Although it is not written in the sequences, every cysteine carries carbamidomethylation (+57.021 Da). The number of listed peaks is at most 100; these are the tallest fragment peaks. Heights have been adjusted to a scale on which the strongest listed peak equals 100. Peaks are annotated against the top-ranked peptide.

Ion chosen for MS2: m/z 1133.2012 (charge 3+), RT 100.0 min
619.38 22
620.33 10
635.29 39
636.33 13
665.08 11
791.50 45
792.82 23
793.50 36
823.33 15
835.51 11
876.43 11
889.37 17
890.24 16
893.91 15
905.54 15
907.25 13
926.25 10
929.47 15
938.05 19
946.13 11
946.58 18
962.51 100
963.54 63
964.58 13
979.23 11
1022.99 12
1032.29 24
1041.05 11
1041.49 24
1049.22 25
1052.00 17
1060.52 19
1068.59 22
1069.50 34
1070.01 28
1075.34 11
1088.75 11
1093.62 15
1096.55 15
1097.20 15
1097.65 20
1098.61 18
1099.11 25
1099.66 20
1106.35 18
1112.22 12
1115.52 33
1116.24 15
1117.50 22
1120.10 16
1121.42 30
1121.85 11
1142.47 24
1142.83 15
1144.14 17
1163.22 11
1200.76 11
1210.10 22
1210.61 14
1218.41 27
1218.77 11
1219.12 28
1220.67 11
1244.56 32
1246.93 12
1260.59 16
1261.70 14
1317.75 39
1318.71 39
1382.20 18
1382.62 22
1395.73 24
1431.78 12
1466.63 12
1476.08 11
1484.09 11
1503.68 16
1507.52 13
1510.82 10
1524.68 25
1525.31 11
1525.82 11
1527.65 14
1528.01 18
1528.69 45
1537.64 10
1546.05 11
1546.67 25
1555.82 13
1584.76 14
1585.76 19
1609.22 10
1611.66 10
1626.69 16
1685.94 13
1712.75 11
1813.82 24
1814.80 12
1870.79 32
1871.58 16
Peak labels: y7+ = 635.29, y9+ +GV = 791.50, y10+ +N = 905.54, y11+ +G = 962.51, y14+ +QGI = 1260.59, y15+ +G = 1317.75, y18+ +GPL = 1584.76, y19+ +T = 1685.94, y20++ +T = 893.91, b6+ = 619.38, b8+ +FG = 823.33, b9+ +W(diox) = 1041.49, b10+ +T = 1142.47, b13+ +PGV = 1395.73, b14+ +E = 1524.68, b15+ +S = 1611.66, b16+ +T = 1712.75, b17+ +T = 1813.82, b18+ +G = 1870.79, b20++ +PL = 1041.05, b21++ +G = 1069.50, b24++ +QGI = 1218.77, b28++ = 1382.20, y17-NH3+ or b31-H2O++ = 1510.82, y7+ isotope = 636.33, y11+ isotope = 963.54, y14+ isotope = 1261.70, y15+ isotope = 1318.71, b17+ isotope = 1814.80
Possible peptides:
1. TPGHPEFGW(diox)TPGVESTTGPLGQGIGNGVGM(ox)AAAAK (probable, 85%)
Error: -6.7 ppm | From protein: Transketolase (AB1Y20_001619, A0AB34K965) | Position in protein: 143-177 | Protein's organism: Prymnesium parvum | Measured neutral mass: 3396.582 Da | Stretches of unproven order: T1-E6, F7-G8, P11-V13, P19-L20, Q22-I24, G27-V28, G29-K35

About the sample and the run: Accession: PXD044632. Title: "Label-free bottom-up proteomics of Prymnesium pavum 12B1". The sample was sourced from Prymnesium parvum. Experimental condition: strain: 12B1; material: lyophilized cell pellet; extract: tryptic peptides (urea/SDS lysate). For digestion, trypsin was used. MS/MS on Orbitrap Fusion, fragmentation by CID. Expect fragment mass errors of up to 0.5 m/z.